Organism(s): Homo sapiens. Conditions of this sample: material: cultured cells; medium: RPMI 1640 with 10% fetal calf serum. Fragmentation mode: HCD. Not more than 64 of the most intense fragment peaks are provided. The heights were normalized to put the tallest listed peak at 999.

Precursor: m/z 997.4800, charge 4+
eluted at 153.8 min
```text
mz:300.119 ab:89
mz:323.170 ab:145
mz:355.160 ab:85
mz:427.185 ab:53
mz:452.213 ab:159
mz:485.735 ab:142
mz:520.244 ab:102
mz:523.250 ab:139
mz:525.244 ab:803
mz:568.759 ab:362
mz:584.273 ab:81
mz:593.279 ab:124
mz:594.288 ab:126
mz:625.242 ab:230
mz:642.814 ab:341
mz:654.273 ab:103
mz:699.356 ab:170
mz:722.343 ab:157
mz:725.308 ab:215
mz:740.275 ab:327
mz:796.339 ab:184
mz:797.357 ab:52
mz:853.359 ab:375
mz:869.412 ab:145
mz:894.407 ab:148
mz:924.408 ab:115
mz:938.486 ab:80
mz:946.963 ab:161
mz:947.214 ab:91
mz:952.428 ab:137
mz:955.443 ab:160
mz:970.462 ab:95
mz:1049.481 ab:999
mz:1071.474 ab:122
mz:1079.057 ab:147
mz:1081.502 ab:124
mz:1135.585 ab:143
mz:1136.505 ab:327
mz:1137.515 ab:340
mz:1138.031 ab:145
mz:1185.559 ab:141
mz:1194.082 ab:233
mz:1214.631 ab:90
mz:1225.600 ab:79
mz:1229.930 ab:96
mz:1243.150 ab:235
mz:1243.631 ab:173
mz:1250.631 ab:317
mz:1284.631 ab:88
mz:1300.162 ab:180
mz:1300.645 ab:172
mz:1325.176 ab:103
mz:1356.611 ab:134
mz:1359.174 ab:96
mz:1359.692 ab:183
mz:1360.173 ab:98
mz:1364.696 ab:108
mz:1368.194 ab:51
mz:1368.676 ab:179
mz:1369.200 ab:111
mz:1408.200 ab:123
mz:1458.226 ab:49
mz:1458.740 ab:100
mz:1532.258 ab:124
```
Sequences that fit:
1) SDPPQEAAQFTSQVIILN[Deamidated]HPGQISAGYSPVIDC[Carbamidomethyl]HTAH (confidence 55%)
2) SDPPQEAAQFTSQ[Deamidated]VIILNHPGQISAGYSPVIDC[Carbamidomethyl]HTAH (confidence 30%)
3) SDPPQEAAQFTSQVIILNHPGQISAGYSPVIDC[Carbamidomethyl]HTAH as its M+1 isotope (confidence 10%)
From protein: Elongation factor 1-alpha 2 (EEF1A2, Q05639)
Organism: Homo sapiens
Ions assigned (first sequence):
625.242 → y5
740.275 → y6
853.359 → y7
427.185 → y7++
952.428 → y8
1049.481 → y9
525.244 → y9++
1136.505 → y10
568.759 → y10++
1356.611 → y12
955.443 → y18++
1081.502 → y20++
1138.031 → y21++
1300.645 → y24++
1364.696 → y25++
1408.200 → y26++
1532.258 → y28++
1229.930 → y34+++
946.963 → y35++++
300.119 → b3
654.273 → b6
725.308 → b7
796.339 → b8
924.408 → b9
1071.474 → b10
869.412 → y16-H2O++
1185.559 → y22-H2O++
323.170 → internal PPQ
355.160 → internal PQE
452.213 → internal PPQE
523.250 → internal PPQEA
594.288 → internal PPQEAA
947.214 → y35++++ 13C
1137.515 → y10 13C